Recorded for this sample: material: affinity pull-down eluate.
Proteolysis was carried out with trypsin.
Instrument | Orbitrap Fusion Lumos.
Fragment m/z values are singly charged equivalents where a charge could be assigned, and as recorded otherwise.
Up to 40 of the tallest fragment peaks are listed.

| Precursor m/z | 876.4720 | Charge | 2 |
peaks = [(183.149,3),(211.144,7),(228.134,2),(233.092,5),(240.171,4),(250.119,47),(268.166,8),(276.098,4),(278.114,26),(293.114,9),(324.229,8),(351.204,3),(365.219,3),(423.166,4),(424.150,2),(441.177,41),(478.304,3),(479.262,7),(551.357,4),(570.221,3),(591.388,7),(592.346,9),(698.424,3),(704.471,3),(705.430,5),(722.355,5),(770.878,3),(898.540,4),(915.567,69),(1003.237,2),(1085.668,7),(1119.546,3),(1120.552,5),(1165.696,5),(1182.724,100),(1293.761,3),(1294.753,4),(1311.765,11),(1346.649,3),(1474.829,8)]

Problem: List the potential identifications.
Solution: {"NYYEPGIPLILNFAK": "99%"}

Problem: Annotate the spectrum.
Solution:
183.149,int. IP-CO
211.144,int. IP
228.134,int. LN
250.119,a2
268.166,int. PGI
278.114,b2
293.114,int. YE
324.229,int. IPL
365.219,y3
423.166,b3-H2O
424.150,b3-NH3
441.177,b3
478.304,int. PGIPL
479.262,y4
551.357,int. PLILN
570.221,b4
591.388,int. PGIPLI
592.346,y5
698.424,int. PLILNF
705.430,y6
898.540,y8-NH3
915.567,y8
1085.668,y10
1165.696,y11-NH3
1182.724,y11
1293.761,y12-H2O
1294.753,y12-NH3
1311.765,y12
1474.829,y13

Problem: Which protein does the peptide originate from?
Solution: Cell division control protein 25 (CDC25, P04821), residues 1211 to 1225.

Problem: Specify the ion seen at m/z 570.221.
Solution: m/z 570.221 is labelled b4, which refers to the first 4 residues (NYYE), charge 1+.